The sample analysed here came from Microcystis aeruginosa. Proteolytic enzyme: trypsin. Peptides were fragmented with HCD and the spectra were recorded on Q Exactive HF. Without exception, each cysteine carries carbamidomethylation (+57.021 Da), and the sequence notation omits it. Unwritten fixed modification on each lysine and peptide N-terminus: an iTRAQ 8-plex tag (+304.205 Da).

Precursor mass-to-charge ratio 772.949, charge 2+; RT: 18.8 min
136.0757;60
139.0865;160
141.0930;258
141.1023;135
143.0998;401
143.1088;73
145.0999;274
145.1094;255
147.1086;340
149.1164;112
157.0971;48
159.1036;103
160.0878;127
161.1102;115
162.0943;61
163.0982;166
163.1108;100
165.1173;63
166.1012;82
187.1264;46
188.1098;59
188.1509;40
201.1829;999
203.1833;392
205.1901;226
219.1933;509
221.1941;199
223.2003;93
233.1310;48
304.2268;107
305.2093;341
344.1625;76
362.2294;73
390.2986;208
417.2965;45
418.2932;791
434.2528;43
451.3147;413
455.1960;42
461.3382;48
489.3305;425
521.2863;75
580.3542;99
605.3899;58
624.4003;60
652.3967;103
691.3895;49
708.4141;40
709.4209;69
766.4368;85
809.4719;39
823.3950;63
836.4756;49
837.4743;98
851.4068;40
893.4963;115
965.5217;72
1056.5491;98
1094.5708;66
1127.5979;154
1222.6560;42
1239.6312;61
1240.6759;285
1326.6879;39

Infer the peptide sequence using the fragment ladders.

From precursor m/z 772.949 and charge 2+, the neutral mass comes to 1543.883 Da.

With water plus a proton (19.018) as the starting point, the y ladder from the C-terminus reads:
y1 451.3147: +432.2969 = K(+304.21)
y2 580.3542: +129.0395 = E
y3 708.4141: +128.0599 = Q
y ion 836.4756: +128.0615 = a gap, perhaps Q, or A + G
y ion 893.4963: +57.0207 = G
y ion 1056.5491: +163.0528 = Y
y ion 1127.5979: +71.0488 = A
Final y -> MH+: 417.29 = L/I with the terminal +304.21

With a proton (1.007) as the starting point, the b ladder from the N-terminus reads:
b1 418.2932: +417.2859 = L/I with the terminal +304.21
b2 489.3305: +71.0373 = A
b3 652.3967: +163.0662 = Y
b4 709.4209: +57.0242 = G
b5 766.4368: +57.0159 = G
b6 837.4743: +71.0375 = A
b7 965.5217: +128.0474 = Q
b8 1094.5708: +129.0491 = E
Difference between MH+ less water and the last b ion: 432.31 = K(+304.21)

Spectrum assigned to IAYGGAQEK (calc. 1543.882 Da). These steps cannot tell L from I.

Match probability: 0.99
Ion assignments:
m/z 418.2932: b(1)
m/z 489.3305: b(2)
m/z 451.3147: y(1)
m/z 305.2093: tag ion
m/z 390.2986: a(1)
m/z 1127.5979: y(8)
m/z 893.4963: y(6)
m/z 652.3967: b(3)
m/z 580.3542: y(2)
m/z 837.4743: b(6)
m/z 1056.5491: y(7)
m/z 766.4368: b(5)
m/z 965.5217: b(7)
m/z 709.4209: b(4)
m/z 1094.5708: b(8)
m/z 136.0757: imm(Y)
m/z 624.4003: a(3)
m/z 691.3895: y(3)-NH3
m/z 836.4756: y(5)
m/z 461.3382: a(2)
m/z 708.4141: y(3)
m/z 809.4719: a(6)